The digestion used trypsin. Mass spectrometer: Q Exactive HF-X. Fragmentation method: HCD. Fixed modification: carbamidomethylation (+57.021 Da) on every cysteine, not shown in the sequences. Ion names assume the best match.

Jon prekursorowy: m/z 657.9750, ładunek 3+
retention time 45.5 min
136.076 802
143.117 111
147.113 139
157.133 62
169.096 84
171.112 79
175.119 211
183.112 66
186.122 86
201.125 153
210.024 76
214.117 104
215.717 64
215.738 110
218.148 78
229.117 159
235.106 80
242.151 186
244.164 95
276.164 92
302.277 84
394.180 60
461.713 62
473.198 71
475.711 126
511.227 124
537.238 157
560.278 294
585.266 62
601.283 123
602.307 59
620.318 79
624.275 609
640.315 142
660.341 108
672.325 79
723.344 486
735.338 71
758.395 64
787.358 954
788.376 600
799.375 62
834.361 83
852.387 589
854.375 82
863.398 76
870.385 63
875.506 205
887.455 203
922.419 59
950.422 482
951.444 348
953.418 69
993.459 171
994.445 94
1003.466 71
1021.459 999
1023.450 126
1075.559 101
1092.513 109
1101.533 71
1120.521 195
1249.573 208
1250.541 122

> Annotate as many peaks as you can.
175.119 = y1 | 276.164 = y2 | 537.238 = y4 | 624.275 = y5 | 723.344 = y6 | 852.387 = y7 | 951.444 = y8 | 601.283 = b5 | 672.325 = b6 | 787.358 = b7 | 394.180 = b7++ | 950.422 = b8 | 475.711 = b8++ | 1021.459 = b9 | 511.227 = b9++ | 1120.521 = b10 | 1249.573 = b11 | 560.278 = y5-CH4SO | 834.361 = y7-H2O | 887.455 = y8-CH4SO | 1003.466 = b9-H2O | 922.419 = a8 | 993.459 = a9 | 143.117 = int(AV-CO) | 171.112 = int(AV) | 229.117 = int(VE) | 235.106 = int(YA) | 136.076 = Imm-Y

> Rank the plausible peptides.
SRIEDADYAVEVSNM(ox)TR (confidence 0.99)

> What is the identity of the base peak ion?
At m/z 1021.459: b9, corresponding to the first 9 residues (SRIEDADYA), charge 1+.

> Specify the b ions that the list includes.
b5, b6, b7, b8, b9, b10 and b11.